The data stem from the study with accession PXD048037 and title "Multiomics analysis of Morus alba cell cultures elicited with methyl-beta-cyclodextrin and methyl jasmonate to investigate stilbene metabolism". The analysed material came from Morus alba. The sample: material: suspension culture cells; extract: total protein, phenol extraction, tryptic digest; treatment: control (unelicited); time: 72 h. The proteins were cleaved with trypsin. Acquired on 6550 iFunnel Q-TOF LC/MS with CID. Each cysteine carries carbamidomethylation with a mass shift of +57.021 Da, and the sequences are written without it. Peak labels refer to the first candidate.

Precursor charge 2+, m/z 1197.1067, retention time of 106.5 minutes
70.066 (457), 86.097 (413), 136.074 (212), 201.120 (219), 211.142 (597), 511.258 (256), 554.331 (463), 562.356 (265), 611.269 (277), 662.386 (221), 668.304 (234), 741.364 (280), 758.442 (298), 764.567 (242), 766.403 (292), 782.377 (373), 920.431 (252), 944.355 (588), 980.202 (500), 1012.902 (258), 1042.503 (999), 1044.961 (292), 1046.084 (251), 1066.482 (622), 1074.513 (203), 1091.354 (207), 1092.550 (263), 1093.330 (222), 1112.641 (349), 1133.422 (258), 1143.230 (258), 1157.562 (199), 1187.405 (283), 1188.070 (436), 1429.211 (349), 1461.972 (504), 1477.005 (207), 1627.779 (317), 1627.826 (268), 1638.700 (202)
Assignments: 611.27 y4, 668.30 y5, 1627.78 y14, 920.43 y16 2+, 1042.50 y18 2+, 211.14 b2, 554.33 b5, 766.40 b7, 1188.07 precursor-H2O 2+, 70.07 imm(P), 86.10 imm(L/I), 136.07 imm(Y)
Possible peptides:
1. IPVPFPDPSGDYTILIGDWYK | high, 90%
PTMs: none
Chemical formula: C116H165N23O32
Calculated monoisotopic mass: 2392.1991 Da
Mass error: -0.1 ppm
Intensity explained: 37%
Cleavages seen: 6 of 20
Protein: L-ascorbate oxidase-like protein (L484_011664, W9RQI7)
Location: 148-168
Precursor neutral mass: 2392.199 Da